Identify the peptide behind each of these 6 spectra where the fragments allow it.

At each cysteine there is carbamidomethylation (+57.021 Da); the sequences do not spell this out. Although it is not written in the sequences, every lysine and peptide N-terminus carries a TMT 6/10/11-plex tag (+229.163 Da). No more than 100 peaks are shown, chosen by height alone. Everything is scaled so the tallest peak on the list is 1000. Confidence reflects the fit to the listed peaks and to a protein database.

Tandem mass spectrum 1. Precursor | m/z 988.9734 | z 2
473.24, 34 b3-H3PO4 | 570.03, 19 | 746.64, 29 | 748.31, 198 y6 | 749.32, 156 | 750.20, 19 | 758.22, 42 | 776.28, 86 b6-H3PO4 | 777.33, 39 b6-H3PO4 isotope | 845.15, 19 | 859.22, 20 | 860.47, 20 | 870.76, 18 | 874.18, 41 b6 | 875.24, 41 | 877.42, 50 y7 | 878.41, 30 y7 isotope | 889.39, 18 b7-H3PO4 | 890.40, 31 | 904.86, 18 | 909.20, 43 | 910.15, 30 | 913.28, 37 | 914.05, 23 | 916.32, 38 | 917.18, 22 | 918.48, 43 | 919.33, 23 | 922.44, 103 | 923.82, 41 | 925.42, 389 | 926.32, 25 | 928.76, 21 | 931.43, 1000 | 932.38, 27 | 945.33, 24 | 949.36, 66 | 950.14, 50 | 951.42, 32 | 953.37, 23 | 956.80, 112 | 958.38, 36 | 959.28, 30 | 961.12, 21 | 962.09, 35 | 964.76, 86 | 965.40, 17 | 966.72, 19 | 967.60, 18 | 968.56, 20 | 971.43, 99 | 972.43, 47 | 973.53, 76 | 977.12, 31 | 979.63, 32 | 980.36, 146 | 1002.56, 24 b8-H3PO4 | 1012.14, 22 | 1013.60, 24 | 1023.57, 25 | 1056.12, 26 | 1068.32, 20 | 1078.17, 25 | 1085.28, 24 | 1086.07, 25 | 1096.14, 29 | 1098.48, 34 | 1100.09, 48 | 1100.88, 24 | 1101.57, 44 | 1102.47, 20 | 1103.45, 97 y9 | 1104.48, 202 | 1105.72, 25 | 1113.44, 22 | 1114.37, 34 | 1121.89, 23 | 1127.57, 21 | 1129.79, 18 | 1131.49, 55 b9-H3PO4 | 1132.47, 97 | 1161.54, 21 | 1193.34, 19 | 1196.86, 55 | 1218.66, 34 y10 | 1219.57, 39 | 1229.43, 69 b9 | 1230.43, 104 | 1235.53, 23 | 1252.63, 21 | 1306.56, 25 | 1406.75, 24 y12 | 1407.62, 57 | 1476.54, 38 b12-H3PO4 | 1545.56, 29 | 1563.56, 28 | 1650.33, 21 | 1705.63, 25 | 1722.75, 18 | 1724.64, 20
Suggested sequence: SSS[Phospho]TSDILEPFTVER
Match confidence: 35%
Other contenders: S[Phospho]SSTSDILEPFTVER - 35%; SS[Phospho]STSDILEPFTVER - 20%; SSSTS[Phospho]DILEPFTVER - 10%
These differ only in where the modification sits.
Species: Homo sapiens

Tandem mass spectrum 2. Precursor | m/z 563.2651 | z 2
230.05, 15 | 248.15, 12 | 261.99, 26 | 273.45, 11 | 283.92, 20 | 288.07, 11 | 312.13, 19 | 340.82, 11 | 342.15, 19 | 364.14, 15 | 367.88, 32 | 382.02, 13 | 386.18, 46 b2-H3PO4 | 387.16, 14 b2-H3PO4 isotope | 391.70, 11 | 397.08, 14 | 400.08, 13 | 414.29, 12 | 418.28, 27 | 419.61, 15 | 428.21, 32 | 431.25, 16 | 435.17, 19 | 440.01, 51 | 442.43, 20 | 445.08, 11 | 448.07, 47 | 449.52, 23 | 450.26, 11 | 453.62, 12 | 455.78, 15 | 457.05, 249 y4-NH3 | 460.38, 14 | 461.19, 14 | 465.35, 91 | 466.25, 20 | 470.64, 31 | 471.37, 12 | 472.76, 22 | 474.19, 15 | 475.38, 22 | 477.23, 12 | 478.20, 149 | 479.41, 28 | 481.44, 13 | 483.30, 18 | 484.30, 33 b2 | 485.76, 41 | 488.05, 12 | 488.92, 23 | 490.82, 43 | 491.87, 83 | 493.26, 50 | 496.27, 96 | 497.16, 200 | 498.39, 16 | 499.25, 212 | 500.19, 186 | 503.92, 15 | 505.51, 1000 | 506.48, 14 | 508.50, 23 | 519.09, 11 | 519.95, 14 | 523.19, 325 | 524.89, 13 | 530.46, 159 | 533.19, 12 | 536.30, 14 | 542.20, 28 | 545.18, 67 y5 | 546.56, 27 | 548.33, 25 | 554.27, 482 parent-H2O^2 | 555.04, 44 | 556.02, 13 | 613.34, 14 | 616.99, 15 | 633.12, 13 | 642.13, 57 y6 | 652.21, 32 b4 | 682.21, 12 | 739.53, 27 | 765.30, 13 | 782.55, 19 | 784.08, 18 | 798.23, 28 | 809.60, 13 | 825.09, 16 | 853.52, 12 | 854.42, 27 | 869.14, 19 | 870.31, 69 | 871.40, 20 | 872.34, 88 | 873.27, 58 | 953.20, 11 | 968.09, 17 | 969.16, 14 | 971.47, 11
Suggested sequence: SS[Phospho]PAQGNR
Match confidence: 70%
Other contenders: S[Phospho]SPAQGNR - 30%
These differ only in where the modification sits.
Species: Homo sapiens

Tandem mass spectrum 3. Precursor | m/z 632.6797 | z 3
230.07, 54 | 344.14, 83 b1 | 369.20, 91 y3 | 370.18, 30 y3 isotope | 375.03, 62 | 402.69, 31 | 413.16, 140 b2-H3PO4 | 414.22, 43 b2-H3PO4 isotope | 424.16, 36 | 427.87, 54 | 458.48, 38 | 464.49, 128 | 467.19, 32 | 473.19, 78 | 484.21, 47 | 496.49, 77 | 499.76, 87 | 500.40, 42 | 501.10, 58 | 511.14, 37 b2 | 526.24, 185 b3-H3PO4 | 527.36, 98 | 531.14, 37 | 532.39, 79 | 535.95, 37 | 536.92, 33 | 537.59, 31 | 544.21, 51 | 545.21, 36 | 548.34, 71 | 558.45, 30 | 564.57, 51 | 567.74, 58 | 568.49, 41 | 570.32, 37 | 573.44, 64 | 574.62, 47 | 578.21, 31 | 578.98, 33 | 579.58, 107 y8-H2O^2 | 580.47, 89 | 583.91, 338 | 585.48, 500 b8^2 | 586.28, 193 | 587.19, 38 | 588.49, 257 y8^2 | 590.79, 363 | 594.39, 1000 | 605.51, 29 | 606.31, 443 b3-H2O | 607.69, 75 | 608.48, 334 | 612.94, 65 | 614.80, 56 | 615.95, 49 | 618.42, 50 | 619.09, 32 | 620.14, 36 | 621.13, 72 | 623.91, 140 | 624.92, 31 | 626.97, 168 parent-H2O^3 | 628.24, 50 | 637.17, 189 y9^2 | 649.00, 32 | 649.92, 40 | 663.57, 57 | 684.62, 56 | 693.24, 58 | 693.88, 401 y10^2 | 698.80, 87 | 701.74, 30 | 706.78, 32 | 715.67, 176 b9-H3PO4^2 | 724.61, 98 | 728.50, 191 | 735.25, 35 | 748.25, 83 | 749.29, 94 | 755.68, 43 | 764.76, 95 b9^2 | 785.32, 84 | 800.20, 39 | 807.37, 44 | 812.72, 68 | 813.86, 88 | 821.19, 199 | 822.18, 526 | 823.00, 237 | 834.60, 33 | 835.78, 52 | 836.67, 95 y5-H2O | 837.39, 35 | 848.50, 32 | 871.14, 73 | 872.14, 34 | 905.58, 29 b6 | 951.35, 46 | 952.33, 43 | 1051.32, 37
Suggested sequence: NS[Phospho]LPPSHQKPPR
Match confidence: 95%
Other contenders: NSLPPS[Phospho]HQKPPR - 5%
These differ only in where the modification sits.
Chemical formula: C75[13C]8H137N22[15N]2O24P | Calculated mass: 1895.0184 Da | Species: Homo sapiens

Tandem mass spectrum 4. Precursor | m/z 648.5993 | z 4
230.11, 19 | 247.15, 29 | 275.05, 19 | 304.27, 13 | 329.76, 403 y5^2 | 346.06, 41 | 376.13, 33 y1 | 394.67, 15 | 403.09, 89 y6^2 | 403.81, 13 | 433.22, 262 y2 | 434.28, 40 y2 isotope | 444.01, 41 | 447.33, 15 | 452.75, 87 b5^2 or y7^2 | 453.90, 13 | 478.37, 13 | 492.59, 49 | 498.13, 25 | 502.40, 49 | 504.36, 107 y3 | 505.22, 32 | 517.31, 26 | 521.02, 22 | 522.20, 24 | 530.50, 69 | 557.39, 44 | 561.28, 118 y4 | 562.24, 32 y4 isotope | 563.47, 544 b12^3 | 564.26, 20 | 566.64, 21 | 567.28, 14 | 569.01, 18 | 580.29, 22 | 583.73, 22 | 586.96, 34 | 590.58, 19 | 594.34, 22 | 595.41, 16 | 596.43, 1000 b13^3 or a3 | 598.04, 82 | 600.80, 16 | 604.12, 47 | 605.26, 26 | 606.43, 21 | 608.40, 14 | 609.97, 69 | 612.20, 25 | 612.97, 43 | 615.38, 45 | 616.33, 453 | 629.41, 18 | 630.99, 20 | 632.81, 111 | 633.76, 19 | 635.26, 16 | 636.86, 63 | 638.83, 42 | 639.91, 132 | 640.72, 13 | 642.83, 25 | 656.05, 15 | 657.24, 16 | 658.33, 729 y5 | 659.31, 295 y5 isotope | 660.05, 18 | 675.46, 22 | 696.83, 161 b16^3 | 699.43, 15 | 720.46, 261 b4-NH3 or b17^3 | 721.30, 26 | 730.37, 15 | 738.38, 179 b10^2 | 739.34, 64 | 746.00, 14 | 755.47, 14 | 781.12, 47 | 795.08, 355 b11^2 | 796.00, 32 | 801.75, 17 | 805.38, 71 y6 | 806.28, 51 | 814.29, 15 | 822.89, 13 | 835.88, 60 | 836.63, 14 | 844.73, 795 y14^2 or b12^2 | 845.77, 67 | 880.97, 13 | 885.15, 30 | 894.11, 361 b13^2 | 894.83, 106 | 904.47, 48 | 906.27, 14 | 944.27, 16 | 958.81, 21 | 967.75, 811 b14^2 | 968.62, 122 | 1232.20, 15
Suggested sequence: RHTLS[Phospho]EVTNQLVVM[Oxidation]PGAGK
Match confidence: 65%
Other contenders: RHTLSEVT[Phospho]NQLVVM[Oxidation]PGAGK - 25%; RHT[Phospho]LSEVTNQLVVM[Oxidation]PGAGK - 10%
These differ only in where the modification sits.
Species: Homo sapiens

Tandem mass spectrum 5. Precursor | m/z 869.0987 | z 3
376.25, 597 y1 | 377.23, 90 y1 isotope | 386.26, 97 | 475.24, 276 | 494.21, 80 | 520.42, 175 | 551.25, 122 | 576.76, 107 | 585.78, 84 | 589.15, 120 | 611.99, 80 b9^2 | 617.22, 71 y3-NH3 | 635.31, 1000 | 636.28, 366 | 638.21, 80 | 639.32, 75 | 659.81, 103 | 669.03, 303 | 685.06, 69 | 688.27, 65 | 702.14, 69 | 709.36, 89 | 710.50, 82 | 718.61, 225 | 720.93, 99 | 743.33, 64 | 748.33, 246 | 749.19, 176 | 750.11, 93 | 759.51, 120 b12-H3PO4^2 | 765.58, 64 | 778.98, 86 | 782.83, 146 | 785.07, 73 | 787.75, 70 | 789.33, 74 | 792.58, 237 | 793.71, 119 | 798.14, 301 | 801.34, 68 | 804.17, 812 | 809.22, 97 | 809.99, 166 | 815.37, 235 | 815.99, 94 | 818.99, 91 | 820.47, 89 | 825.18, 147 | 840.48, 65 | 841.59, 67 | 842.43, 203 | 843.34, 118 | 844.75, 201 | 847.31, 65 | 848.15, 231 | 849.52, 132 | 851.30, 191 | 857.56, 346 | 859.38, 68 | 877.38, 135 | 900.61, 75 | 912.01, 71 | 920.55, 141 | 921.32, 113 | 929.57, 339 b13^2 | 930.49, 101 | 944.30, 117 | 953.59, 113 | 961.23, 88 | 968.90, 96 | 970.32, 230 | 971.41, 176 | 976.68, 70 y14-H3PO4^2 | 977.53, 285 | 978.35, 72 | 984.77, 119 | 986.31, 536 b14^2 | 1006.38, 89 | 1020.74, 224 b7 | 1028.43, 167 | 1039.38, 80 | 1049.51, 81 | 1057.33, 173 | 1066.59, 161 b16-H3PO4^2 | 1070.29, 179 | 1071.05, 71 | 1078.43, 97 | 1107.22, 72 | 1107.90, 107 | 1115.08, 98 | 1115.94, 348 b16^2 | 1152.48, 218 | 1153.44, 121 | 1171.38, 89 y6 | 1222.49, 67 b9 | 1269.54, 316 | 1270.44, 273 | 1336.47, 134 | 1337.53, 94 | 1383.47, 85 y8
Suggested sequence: VVQT[Phospho]VAIMALVT[Phospho]Y[Phospho]LEEK
Match confidence: 90%
Other contenders: VVQT[Phospho]VAIMALVT[Phospho]LY[Phospho]EEK - 5%
These differ by one swap of neighbours.
Chemical formula: C103[13C]8H190N21[15N]2O39P3S | Calculated mass: 2604.2734 Da

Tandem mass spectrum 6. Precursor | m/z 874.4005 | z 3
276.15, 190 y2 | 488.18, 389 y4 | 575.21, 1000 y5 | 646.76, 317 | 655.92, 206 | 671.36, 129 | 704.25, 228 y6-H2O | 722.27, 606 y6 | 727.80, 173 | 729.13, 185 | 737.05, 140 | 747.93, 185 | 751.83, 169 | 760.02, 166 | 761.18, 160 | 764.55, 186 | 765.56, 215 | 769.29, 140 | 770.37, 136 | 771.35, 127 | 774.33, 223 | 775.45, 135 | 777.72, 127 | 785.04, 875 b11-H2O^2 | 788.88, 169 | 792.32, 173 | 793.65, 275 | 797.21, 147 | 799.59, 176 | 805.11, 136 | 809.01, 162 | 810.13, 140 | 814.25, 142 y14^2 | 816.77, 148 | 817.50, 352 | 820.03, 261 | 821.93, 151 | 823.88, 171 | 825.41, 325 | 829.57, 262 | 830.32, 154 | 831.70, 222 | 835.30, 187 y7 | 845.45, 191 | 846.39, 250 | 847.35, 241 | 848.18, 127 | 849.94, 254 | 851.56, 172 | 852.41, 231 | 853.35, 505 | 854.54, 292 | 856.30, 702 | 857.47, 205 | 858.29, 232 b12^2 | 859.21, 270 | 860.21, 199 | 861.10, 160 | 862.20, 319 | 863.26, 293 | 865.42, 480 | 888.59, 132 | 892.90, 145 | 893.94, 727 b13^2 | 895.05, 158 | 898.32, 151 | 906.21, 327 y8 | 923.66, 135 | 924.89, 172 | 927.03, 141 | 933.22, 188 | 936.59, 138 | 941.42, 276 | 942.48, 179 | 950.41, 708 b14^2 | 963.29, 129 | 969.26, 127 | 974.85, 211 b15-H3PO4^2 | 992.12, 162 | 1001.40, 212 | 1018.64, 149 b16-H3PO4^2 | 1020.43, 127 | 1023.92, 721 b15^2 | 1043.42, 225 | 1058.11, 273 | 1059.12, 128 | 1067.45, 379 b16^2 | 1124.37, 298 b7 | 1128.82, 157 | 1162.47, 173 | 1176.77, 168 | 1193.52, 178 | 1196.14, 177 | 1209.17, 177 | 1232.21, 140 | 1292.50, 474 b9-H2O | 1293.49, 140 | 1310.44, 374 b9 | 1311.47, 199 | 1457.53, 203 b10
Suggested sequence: LQLS[Phospho]DEESVFEEALM[Oxidation]SPDTR
Match confidence: 60%
Other contenders: LQLSDEES[Phospho]VFEEALM[Oxidation]SPDTR - 40%
These differ only in where the modification sits.
Species: Homo sapiens

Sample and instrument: Taxon: Homo sapiens. The peptides were measured on Orbitrap Fusion. Fragment m/z values are accurate only to about 0.5.